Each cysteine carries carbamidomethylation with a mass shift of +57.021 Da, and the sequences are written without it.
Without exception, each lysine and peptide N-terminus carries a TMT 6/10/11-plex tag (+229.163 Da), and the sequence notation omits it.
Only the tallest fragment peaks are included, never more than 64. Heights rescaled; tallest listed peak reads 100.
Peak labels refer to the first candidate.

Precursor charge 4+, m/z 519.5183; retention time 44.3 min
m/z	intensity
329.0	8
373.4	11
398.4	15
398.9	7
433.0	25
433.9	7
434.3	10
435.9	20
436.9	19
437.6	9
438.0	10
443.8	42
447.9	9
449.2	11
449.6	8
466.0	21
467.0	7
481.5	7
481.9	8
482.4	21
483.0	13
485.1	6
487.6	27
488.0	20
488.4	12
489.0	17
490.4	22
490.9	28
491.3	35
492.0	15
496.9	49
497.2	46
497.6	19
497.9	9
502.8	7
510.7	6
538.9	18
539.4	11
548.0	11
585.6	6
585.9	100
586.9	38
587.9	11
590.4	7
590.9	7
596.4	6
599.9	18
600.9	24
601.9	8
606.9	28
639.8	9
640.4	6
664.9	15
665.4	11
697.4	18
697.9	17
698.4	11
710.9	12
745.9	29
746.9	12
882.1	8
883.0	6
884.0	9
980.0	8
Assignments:
y_5	585.9
y_8 +PHC	980.0
y_8++	490.4
y_10++ +SI	590.9
y_11++ +V	640.4
y_12++ +D	697.9
b_1 +V	329.0
b_2 +H	466.0
b_8++	548.0
b_10++ +PH	665.4
b_10+++	443.8
b_11+++ +C	497.2
b_2-H2O or b_6++	447.9
b_2 isotope	467.0
y_5 isotope	586.9
Proposed peptide: VHSQDVSIPHCPAGWR (prob. 98%)
Molecular formula: C88[13C]4H140N27[15N]O25S
Calculated monoisotopic mass: 2074.0370 Da
Share of listed intensity explained: 33%
Protein match: Collagen alpha-2(IV) chain (COL4A2, P08572)
Residues: 1602-1617
Protein's organism: Homo sapiens
Precursor neutral mass: 2074.044 Da
Termini: one end was not made by the enzyme
Order not fixed by the main ion series: S3-Q4, S7-I8, P9-H10, P12-R16

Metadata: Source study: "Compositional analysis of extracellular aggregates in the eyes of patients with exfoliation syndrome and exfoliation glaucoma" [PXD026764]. The sample under study is from Homo sapiens. Experimental condition: material: lens capsule; fraction: 23% acetonitrile elution step. Peptides were generated by digestion with trypsin. Which instrument and fragmentation? Orbitrap Fusion and CID. Fragment masses are of low resolution, good to about 0.5 m/z.